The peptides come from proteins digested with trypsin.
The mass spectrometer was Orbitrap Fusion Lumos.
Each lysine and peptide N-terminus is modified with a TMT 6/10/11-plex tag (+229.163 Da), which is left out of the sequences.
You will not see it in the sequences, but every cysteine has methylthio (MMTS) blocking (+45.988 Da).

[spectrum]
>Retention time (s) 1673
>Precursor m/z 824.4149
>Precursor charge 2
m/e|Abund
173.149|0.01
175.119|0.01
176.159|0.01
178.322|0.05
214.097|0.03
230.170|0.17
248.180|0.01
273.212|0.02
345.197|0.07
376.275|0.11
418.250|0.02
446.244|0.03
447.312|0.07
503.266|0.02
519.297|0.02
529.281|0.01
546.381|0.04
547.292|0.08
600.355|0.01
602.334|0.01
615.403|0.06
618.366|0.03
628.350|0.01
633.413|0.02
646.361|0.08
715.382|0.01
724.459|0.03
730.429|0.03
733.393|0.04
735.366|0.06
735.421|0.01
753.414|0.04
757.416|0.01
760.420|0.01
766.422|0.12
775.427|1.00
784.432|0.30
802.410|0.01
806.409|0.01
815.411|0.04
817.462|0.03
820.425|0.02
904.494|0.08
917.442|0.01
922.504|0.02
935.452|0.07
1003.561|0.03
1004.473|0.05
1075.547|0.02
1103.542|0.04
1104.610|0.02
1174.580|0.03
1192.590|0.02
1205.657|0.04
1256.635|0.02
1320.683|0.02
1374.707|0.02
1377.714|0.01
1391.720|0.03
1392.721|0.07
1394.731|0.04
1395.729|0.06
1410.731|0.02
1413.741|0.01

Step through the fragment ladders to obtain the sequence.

Precursor (2+) at m/z 824.4149: neutral mass 1646.815 Da.

y series from the C-terminal end, starting value H2O + H+ (19.018):
y1 376.275: +357.257 = K(+229.16)
y2 447.312: +71.037 = A
y3 546.381: +99.069 = V
What remains between the final y ion and the whole peptide (MH+)? 1101.44 = an unread stretch

The b series is read from the N-terminus and starts from a proton (1.007):
b1 345.197: +344.190 = D with the terminal +229.16
b2 446.244: +101.047 = T
b3 547.292: +101.048 = T
b4 646.361: +99.069 = V
b5 733.393: +87.032 = S
b6 820.425: +87.032 = S
b7 935.452: +115.027 = D

From b 935.452, y 546.381 and the neutral mass: 167.00 = S(+79.97)

Matched peptide: DTTVSSDS(ph)VAK. Calculated mass: 1646.817 Da.

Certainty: secure
Identified fragments:
m/z 376.275: y1 +K
m/z 447.312: y2 +A
m/z 546.381: y3 +V
m/z 345.197: b1 +D
m/z 446.244: b2 +T
m/z 547.292: b3 +T
m/z 646.361: b4 +V
m/z 733.393: b5 +S
m/z 820.425: b6 +S
m/z 935.452: b7 +D
m/z 615.403: y4-98
m/z 730.429: y5-98
m/z 817.462: y6-98
m/z 904.494: y7-98
m/z 1003.561: y8-98
m/z 1104.610: y9-98
m/z 1205.657: y10-98
m/z 529.281: b3-18
m/z 628.350: b4-18
m/z 715.382: b5-18
m/z 802.410: b6-18
m/z 917.442: b7-18
m/z 1004.473: b8-98
m/z 1103.542: b9-98
m/z 1174.580: b10-98
m/z 418.250: a2
m/z 519.297: a3
m/z 618.366: a4
m/z 775.427: p-98^2
m/z 815.411: p-18^2
m/z 230.170: whole tag